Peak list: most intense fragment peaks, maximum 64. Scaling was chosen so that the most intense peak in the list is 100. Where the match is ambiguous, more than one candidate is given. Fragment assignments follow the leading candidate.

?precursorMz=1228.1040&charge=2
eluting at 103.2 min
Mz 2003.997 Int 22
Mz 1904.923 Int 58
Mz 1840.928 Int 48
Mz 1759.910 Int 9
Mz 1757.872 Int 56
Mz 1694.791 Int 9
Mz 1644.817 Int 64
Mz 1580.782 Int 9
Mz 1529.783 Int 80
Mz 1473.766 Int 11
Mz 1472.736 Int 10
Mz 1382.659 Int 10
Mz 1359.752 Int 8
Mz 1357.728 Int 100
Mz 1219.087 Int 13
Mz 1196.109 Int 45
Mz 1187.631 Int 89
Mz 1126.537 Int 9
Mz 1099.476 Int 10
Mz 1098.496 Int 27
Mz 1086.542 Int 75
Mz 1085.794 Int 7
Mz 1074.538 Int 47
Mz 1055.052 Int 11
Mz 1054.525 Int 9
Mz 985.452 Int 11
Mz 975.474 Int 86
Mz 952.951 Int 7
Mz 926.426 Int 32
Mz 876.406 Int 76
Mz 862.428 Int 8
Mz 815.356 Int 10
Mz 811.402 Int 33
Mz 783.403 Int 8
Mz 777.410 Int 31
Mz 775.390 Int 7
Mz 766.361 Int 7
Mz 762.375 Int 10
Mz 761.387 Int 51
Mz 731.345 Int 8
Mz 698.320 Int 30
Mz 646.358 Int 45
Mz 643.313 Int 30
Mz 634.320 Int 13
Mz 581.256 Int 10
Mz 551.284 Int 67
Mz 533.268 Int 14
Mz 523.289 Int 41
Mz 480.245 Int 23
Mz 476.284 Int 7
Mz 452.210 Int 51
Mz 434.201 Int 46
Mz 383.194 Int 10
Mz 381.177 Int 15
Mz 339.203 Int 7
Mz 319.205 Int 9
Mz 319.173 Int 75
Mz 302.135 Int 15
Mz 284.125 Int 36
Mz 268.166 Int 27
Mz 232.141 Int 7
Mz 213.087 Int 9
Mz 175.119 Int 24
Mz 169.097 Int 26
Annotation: 1357.728 y(13), 1187.631 y(11), 975.474 y(9), 1529.783 y(15), 876.406 y(8), 1086.542 y(21)^2+, 319.173 y(3), 551.284 b(6), 1644.817 y(16), 1904.923 y(18), 1757.872 y(17), 452.210 b(5), 761.387 y(7), 1840.928 y(18)-CH4SO, 1074.538 y(10), 434.201 y(4), 646.358 y(6), 1196.109 prec-CH4SO^2+, 523.289 a(6), 284.125 b(3), 811.402 b(8), 926.426 b(9), 643.313 int(PAVM[+15.9949]LD), 698.320 b(7), 1098.496 b(11), 268.166 int(PAV), 169.097 b(2), 175.119 y(1), 480.245 int(PDPAV), 2003.997 y(19), 302.135 int(VDS), 381.177 b(4), 533.268 y(5), 1219.087 prec-H2O^2+, 634.320 b(7)-CH4SO, 383.194 int(DPAV), 1472.736 y(14), 213.087 int(PD), 783.403 a(8), 862.428 b(9)-CH4SO, 952.951 y(18)^2+, 232.141 y(2)
Likeliest peptide: APDPAVM[+15.9949]LDGDGILVVDDLVDSGR
Conf.: high
PTMs: oxidation on M7; Molecular formula: C104H171N27O39S; Calculated monoisotopic mass: 2454.1948 Da; Backbone bonds with an ion: 21 of 23; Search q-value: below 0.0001; Source protein: Xanthine-guanine phosphoribosyltransferase (gpt, A1B0C3); Precursor neutral mass: 2454.193 Da; Stretches of unproven order: A1-P2, G12-I13

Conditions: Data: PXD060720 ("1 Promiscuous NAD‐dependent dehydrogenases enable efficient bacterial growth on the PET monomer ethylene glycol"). The sample was prepared from Paracoccus denitrificans SD1. Sample conditions: material: cells. Digestion enzyme: trypsin. Recorded with HCD fragmentation (instrument: Orbitrap Exploris 480).